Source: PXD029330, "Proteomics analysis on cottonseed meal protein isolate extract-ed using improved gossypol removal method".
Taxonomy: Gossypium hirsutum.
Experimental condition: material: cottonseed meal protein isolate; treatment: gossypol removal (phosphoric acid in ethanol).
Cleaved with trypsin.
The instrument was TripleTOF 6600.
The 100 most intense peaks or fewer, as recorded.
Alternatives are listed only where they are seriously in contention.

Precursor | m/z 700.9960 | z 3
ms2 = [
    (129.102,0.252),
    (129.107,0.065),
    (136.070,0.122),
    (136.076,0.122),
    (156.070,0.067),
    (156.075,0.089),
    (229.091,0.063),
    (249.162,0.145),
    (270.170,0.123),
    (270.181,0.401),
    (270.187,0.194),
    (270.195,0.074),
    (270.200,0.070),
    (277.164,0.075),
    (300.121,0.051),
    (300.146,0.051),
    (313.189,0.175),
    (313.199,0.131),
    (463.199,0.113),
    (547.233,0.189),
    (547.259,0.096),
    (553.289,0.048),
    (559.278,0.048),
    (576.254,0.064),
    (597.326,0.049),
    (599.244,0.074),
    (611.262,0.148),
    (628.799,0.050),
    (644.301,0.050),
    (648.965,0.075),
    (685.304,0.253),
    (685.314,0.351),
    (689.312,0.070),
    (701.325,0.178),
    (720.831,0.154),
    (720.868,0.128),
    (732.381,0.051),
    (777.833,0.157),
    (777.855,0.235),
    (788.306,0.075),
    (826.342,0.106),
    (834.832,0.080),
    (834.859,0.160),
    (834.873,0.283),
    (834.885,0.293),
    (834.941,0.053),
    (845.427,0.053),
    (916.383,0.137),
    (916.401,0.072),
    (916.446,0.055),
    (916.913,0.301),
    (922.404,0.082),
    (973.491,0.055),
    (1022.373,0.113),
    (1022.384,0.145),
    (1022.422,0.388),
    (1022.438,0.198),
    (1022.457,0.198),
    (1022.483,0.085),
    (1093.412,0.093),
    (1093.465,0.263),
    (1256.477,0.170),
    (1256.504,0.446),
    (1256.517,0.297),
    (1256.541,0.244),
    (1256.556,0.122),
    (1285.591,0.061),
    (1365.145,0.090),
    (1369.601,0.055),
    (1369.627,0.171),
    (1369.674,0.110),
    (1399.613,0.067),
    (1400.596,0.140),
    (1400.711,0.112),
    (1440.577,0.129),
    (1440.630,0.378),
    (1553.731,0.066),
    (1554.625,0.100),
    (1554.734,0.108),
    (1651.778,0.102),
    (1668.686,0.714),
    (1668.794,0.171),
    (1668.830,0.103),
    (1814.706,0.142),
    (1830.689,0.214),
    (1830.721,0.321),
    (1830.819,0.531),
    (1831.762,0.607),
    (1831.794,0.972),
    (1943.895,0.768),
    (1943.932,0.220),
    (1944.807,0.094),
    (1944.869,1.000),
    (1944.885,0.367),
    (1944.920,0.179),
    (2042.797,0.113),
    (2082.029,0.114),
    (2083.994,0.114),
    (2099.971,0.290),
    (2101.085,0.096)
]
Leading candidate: GVLYNNAIYAPHWNM[+15.9949]NAH
Posterior probability: 98%
PTMs: oxidation on M15; Calculated monoisotopic mass: 2099.9636 Da; Precursor error: +1.2 ppm; Matched intensity: 33%; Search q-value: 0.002; Termini: one end was not made by the enzyme; Residues the ladder does not order: W13-A17
Interpreted peaks: y16 at 1944.87; y15 at 1831.79; b3 at 270.18; y8 at 1022.42; y12 at 1440.63; y10 at 1256.52; y14^2 at 834.87; y9 at 1093.47; y11^2 at 685.30; a2 at 129.10; y13^2 at 777.86; y9^2 at 547.23; y12^2 at 720.83; immonium Y at 136.08; y7^2 at 463.20; y14-NH3^2 at 826.34; y1 at 156.08; y17^2 at 1022.48; y6 at 788.31; y16^3 at 648.97; y15^2 at 916.40; y11 at 1369.60; b7 at 732.38; b6-NH3 at 644.30